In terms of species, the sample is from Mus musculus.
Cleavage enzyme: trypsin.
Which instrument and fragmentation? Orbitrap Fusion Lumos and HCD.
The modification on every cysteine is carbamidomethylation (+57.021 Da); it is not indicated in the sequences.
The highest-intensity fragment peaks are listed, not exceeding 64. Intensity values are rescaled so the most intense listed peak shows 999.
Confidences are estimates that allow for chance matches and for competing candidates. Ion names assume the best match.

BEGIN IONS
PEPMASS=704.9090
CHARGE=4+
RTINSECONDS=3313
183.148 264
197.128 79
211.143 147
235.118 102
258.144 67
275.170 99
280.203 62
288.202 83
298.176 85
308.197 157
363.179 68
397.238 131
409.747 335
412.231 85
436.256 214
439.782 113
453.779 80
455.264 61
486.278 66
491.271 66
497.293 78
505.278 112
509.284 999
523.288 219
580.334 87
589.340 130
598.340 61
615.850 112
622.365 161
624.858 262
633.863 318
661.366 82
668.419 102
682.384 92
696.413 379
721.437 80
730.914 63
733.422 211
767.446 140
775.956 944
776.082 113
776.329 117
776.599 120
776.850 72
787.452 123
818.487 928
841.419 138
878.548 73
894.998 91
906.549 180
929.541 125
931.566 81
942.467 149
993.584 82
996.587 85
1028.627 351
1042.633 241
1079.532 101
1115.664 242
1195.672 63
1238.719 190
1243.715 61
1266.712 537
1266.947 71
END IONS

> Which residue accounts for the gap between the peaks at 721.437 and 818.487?
Gap 97.050: proline (P), residue mass 97.053.

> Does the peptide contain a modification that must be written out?
Yes. What should be reported: a diglycine remnant of ubiquitin on K2.

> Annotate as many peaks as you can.
| m/z | ion |
|---|---|
| 275.170 | y2 +QK |
| 412.231 | y3 +H |
| 509.284 | y4 +P |
| 622.365 | y5 +I |
| 721.437 | y6 +V |
| 818.487 | y7 +P |
| 409.747 | y7 2+ |
| 931.566 | y8 +L |
| 1028.627 | y9 +P |
| 1115.664 | y10 +S |
| 1243.715 | y11 +Q |
| 775.956 | y14 2+ +PPI |
| 486.278 | b3 +SK[+114.0429]R |
| 696.413 | b5 +PI |
| 397.238 | b6 2+ +P |
| 906.549 | b7 +I |
| 453.779 | b7 2+ |
| 993.584 | b8 +S |
| 497.293 | b8 2+ |
| 1195.672 | b10 +TT |
| 598.340 | b10 2+ |
| 1266.712 | b11 +A |
| 633.863 | b11 2+ |
| 682.384 | b12 2+ +P |
| 455.264 | b12 3+ |
| 730.914 | b13 2+ +P |
| 787.452 | b14 2+ +I |
| 894.998 | b16 2+ +QS |
| 258.144 | y2-NH3 |
| 491.271 | y4-H2O |
| 767.446 | y14-NH3 2+ |
| 589.340 | b10-H2O 2+ |
| 624.858 | b11-H2O 2+ |
| 668.419 | a5 |
| 1238.719 | a11 |
| 183.148 | int PI-CO |
| 197.128 | int PV |
| 211.143 | int PI |
| 235.118 | int PH |
| 298.176 | int PIS |
| 308.197 | int PIP |
| 363.179 | int PHQ |
| 436.256 | int PPIQ |
| 523.288 | int PPIQS |

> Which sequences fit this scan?
1. SK[+114.0429]RPIPISTTAPPIQSPLPVIPHQK - 0.99

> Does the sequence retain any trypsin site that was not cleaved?
Count: 0.

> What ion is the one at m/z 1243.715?
The ion observed at m/z 1243.715 is y11. It represents the last 11 residues (QSPLPVIPHQK), charge 1+.

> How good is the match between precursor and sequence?
The theoretical value, m/z 704.9091, yields a relative error of -0.1 ppm.